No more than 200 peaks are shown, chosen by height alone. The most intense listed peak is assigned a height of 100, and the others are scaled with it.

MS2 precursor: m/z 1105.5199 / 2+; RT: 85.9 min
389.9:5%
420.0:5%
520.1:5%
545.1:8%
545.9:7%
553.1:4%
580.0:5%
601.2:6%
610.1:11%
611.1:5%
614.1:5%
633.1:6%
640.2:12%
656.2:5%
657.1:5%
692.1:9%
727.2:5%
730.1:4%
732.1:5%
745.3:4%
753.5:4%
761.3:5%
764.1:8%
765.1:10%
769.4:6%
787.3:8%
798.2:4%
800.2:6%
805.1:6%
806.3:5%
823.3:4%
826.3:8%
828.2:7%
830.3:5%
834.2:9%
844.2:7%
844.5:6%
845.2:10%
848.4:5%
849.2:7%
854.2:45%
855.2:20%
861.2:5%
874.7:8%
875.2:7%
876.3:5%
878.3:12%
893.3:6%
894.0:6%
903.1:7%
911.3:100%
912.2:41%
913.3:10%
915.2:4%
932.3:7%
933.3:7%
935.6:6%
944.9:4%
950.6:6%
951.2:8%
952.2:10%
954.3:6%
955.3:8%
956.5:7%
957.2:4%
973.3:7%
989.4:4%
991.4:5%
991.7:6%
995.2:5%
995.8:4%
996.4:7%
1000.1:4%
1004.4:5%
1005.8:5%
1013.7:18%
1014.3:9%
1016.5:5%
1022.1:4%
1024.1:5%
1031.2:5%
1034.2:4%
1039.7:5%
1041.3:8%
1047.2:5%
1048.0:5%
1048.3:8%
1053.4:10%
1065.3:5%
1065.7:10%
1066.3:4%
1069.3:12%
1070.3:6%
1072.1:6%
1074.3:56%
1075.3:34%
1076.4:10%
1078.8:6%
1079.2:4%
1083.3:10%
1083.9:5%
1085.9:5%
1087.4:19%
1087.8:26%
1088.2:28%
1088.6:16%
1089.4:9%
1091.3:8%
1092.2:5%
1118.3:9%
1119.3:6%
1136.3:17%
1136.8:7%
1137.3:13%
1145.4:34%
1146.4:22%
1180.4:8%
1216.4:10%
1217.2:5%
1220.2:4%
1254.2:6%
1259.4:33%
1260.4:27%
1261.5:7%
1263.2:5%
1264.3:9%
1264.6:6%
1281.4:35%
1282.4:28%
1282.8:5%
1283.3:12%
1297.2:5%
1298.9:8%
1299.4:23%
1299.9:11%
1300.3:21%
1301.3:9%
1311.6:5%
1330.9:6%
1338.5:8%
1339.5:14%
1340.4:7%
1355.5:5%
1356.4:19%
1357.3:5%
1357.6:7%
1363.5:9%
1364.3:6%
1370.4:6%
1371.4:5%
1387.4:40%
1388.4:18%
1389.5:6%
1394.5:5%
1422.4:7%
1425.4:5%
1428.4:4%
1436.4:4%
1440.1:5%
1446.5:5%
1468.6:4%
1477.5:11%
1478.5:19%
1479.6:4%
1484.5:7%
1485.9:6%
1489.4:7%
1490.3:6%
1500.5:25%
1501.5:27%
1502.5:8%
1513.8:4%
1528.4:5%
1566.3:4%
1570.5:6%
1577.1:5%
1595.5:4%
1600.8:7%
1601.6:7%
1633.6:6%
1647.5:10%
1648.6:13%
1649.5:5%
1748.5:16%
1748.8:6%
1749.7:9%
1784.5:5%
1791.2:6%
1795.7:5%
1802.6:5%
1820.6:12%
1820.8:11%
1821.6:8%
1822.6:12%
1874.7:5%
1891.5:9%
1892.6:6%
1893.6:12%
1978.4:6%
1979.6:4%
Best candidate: MATSATFLQNAYGPFGYASGR (prob. 99%)
Calculated monoisotopic mass: 2209.0262 Da
Precursor error: -0.4 ppm
Intensity explained: 41%
Cleavages seen: 11 of 20
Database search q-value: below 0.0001
Measured neutral mass: 2209.025 Da
Residues the ladder does not order: M1-T6, P14-F15, A18-R21
Assignments: y9 (911.3), y10 (1074.3), y8 (854.2), y9 13C (912.2), y13 (1387.4), b12-H2O (1281.4), y11 (1145.4), y10 13C (1075.3), y12 (1259.4), y14 13C (1501.5), y12 13C (1260.4), y14 (1500.5), b12 (1299.4), y11 13C (1146.4), y8 13C (855.2), b13 (1356.4), y13 13C (1388.4), b11 (1136.3), b13-NH3 (1339.5), y15 13C (1648.6), b17 (1820.6), y6 (610.1), y15 (1647.5), b7-H2O (692.1), b11-H2O (1118.3), b6-H2O (545.1), b9 (951.2), b13-H2O (1338.5), b10-NH3 (1048.3), b9-H2O (933.3), b13-NH3 13C (1340.4), y9-H2O (893.3), y13-NH3 (1370.4), b8-H2O (805.1), b10 (1065.3), b18-NH3 (1874.7), b13 13C (1357.3), y13-NH3 13C (1371.4), y6 13C (611.1), b14-NH3 (1436.4), b8 (823.3), y5 (553.1)

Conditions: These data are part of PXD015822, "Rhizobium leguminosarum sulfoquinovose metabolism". Sample source (organism): Rhizobium cf. leguminosarum. The sample: material: whole cell lysate; treatment: sulfoquinovose. Enzymatic digestion was performed using trypsin. MS2 spectra: CID, acquired on LTQ Orbitrap Elite. Low-resolution MS/MS; allow 0.5 m/z on fragment masses.